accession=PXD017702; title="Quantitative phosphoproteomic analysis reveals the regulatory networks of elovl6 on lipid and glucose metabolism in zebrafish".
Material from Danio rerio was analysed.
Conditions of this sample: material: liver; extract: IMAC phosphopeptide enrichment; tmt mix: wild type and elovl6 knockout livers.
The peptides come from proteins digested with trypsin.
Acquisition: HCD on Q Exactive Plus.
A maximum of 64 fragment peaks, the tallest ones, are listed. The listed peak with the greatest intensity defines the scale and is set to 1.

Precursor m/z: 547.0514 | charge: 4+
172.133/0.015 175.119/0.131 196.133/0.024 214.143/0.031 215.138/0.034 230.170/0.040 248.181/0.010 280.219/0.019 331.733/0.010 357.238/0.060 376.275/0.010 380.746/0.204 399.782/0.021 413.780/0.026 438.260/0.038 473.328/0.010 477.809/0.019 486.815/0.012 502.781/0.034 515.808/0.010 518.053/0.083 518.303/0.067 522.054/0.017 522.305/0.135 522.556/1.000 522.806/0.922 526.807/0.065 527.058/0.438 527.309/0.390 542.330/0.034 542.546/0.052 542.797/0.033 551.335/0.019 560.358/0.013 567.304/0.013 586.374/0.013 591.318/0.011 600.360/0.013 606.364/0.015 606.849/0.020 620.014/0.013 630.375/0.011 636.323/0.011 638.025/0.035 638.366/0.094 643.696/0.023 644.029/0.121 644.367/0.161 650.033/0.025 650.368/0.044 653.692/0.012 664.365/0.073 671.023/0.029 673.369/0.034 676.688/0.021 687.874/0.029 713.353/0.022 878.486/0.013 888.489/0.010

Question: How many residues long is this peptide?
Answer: Its length is 12 residues.

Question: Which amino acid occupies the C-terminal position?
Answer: The residue is arginine (R).

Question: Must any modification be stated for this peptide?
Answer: Modified: yes (a TMT 6/10/11-plex tag on the N-terminus, a TMT 6/10/11-plex tag on K1, phosphorylation on S3 and a TMT 6/10/11-plex tag on K10).

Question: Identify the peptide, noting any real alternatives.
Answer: [TMT6plex]-K[TMT6plex]GS[Phospho]LQEEDLK[TMT6plex]DR (high)

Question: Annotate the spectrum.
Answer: 175.119 y1, 230.170 intact tag, 357.238 b3-H3PO4++, 380.746 y4++, 413.780 b4-H3PO4++, 438.260 y5++, 477.809 b5-H3PO4++, 502.781 y6++, 522.556 prec-H3PO4++++, 522.806 prec-H3PO4++++ isotope, 542.330 b6-H3PO4++, 542.546 prec-H2O++++, 542.797 prec-NH3++++, 567.304 y7++, 586.374 internal DLK[TMT6plex], 591.318 b6++, 606.849 b7-H3PO4++, 630.375 y3-NH3, 664.365 b8-H3PO4++, 671.023 b11+++, 687.874 y9++, 713.353 b8++

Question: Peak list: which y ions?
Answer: y1, y4, y5, y6, y7 and y9.

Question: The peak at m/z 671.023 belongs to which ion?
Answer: The annotation at m/z 671.023 is b11+++, which stands for the first 11 residues (KGSLQEEDLKD), charge 3+.

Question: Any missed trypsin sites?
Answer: Missed cleavage count: 2; located after K1 and K10.

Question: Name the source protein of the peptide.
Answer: PDZ domain-containing protein 8 (pdzd8, A0ACD6B5N0), residues 837 to 848.